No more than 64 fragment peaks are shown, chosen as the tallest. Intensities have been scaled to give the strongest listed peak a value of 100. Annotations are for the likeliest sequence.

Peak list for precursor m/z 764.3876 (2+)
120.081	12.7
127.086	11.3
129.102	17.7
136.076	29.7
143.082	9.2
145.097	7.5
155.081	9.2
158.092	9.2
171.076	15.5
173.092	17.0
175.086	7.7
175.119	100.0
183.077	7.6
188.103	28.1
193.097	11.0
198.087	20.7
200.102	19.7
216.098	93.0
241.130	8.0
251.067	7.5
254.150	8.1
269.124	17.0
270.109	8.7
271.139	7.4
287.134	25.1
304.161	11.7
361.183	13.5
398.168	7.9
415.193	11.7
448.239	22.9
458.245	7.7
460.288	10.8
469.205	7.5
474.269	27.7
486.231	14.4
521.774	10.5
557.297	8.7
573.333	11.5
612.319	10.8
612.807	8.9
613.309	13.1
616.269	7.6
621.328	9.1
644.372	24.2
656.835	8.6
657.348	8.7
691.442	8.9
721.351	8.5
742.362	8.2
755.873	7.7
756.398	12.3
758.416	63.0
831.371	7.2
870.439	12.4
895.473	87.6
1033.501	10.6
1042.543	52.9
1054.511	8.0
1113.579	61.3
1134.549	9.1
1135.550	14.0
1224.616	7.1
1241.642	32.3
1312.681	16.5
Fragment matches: y_1 +R (175.119), y_3 +AD (361.183), y_4 +L (474.269), y_5 +V (573.333), y_6 +A (644.372), y_7 +N (758.416), y_8 +H (895.473), y_8^2 (448.239), y_9 +F (1042.543), y_9^2 (521.774), y_10 +A (1113.579), y_10^2 (557.297), y_11 +Q (1241.642), y_11^2 (621.328), y_12 +A (1312.681), y_12^2 (656.835), b_2 +NT (216.098), b_3 +A (287.134), b_4 +Q (415.193), b_5 +A (486.231), b_10 (1054.511), y_1-17 (158.092), y_11-17 (1224.616), y_11-18^2 (612.319), y_11-17^2 (612.807), b_2-18 (198.087), b_3-18 (269.124), b_3-17 (270.109), b_4-17 (398.168), b_5-17 (469.205), b_6-17 (616.269), a_2 (188.103), precursor-17^2 (755.873), internal TA-28 (145.097), internal TA-18 (155.081), internal TA (173.092), internal AQ (200.102), internal AQA (271.139), F immonium (120.081), y_11-17^2 13C (613.309)
Interpretation: NTAQAFHNAVLADR, probability 0.99
Chemical formula: C65H102N22O21
Mass error: +1.1 ppm
Explained intensity: 78%
Cleavages seen: 11 of 13
From protein: Serine/threonine protein kinase (PTSG_07039, F2UDV6)
Protein positions: 49-62
Species: Salpingoeca rosetta

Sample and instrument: The protease used was trypsin.